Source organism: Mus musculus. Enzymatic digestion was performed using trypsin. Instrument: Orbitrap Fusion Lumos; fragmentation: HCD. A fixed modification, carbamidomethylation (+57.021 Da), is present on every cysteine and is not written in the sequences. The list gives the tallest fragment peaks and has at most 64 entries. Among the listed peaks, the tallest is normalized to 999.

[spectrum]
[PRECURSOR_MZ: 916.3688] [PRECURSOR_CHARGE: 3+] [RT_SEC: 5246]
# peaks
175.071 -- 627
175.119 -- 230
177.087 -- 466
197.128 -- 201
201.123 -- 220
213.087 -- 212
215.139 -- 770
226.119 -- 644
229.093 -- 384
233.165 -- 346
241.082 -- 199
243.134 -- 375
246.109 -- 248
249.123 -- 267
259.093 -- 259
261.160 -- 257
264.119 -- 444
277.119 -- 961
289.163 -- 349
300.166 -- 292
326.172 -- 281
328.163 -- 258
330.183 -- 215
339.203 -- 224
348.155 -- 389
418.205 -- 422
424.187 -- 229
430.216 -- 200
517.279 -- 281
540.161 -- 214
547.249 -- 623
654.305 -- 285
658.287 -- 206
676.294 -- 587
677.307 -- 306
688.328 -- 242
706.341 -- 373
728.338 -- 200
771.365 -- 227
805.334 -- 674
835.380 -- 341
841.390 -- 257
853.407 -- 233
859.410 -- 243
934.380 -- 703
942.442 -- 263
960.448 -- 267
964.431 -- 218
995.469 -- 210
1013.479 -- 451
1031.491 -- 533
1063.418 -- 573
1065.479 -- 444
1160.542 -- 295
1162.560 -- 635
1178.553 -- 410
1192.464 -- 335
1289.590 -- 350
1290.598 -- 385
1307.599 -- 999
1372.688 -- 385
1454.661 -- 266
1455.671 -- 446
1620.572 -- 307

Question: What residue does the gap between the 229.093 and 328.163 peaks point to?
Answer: Peak-to-peak difference 99.070; matches valine (V), residue mass 99.068.

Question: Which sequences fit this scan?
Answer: GGNVFEALIQDDS(ph)EEEEEEEENR
Conf.: 99%

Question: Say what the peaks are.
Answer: {"y1": 175.12, "b3": 229.09, "y2": 289.16, "a4": 300.17, "b4": 328.16, "internal FEA": 348.16, "y3": 418.21, "y4": 547.25, "b7-NH3": 658.29, "y5": 676.29, "b8-NH3": 771.37, "y6": 805.33, "y7": 934.38, "y8": 1063.42, "y9": 1192.46, "y13-H3PO4": 1620.57}
Likely co-fragmented peptide: ELTEEKETAFEFLSSA/2 at m/z 915.94, with y2 177.09, b2 243.13, y3 264.12, b7 859.41, b8 960.45, b9 1031.49, b10 1178.55, b11 1307.60